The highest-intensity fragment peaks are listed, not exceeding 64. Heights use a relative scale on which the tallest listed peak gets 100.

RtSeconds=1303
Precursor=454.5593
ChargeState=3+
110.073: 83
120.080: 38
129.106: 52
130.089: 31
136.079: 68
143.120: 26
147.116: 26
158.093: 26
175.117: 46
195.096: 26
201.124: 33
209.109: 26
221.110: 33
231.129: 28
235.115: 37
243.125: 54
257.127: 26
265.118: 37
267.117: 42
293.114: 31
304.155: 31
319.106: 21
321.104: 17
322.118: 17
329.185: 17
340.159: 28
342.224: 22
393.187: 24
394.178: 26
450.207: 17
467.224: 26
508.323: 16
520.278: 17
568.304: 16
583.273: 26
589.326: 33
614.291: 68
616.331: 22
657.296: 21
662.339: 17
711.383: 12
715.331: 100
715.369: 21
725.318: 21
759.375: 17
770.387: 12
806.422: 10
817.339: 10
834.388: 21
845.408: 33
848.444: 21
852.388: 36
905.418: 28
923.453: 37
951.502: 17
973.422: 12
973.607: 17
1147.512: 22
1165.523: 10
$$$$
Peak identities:
mz,ion
175.117,y1
304.155,y2
467.224,y3
614.291,y4
715.331,y5
852.388,y6
923.453,y7
1165.523,y10
583.273,y10(2+)
158.093,y1-17
450.207,y3-17
834.388,y6-18
905.418,y7-18
1147.512,y10-18
340.159,PGGQ internal
394.178,GQAH internal
110.073,immonium H
120.080,immonium F
Sequences that fit:
  VPGGQAHTFYER (99%)
Mods: none
Calculated monoisotopic mass: 1360.6524 Da
Intensity explained: 39%
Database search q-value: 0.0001
Protein's organism: Mus musculus
Observed mass: 1360.656 Da

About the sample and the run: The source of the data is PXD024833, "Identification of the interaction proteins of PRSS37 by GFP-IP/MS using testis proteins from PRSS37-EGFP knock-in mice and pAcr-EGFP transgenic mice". The specimen is from Mus musculus. The sample: material: testis; genotype: PRSS37-EGFP knock-in heterozygous; extract: anti-GFP immunoprecipitation. The peptides result from digestion with trypsin. Acquired on TripleTOF 5600.